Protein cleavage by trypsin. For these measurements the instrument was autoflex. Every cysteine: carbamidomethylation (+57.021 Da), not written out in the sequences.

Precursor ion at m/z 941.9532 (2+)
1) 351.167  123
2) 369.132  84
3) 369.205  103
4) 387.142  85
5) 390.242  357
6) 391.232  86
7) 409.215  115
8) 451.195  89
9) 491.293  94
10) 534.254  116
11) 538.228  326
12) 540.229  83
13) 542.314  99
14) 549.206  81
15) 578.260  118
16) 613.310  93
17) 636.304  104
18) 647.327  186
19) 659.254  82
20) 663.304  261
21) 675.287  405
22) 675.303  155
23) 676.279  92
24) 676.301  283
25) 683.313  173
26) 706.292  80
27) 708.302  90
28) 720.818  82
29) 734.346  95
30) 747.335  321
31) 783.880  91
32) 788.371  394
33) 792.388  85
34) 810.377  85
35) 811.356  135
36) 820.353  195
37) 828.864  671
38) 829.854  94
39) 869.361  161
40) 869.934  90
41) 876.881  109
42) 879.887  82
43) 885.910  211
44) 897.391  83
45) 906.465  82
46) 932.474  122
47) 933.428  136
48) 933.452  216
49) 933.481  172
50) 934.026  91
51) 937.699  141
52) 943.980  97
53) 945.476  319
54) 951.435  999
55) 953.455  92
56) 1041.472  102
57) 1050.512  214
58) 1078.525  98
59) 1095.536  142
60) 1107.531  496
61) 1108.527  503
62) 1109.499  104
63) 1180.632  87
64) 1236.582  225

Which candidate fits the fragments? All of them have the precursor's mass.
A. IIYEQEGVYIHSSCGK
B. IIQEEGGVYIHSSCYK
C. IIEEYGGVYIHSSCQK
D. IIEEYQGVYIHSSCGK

IIYEQEGVYIHSSCGK, listed as A. The b and y ions that match come to 13 for A, 2 for B, 1 for C and 10 for D.

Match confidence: 0.99
Peak assignments:
451.195,y4
538.228,y5
675.287,y6
788.371,y7
951.435,y8
1050.512,y9
1107.531,y10
1236.582,y11
747.335,y13^2
828.864,y14^2
390.242,b3
932.474,b8
1095.536,b9
933.428,y8-H2O
820.353,y14-NH3^2
1078.525,b9-NH3
933.452,precursor-NH3^2
534.254,int. IYEQ
1108.527,y10 iso1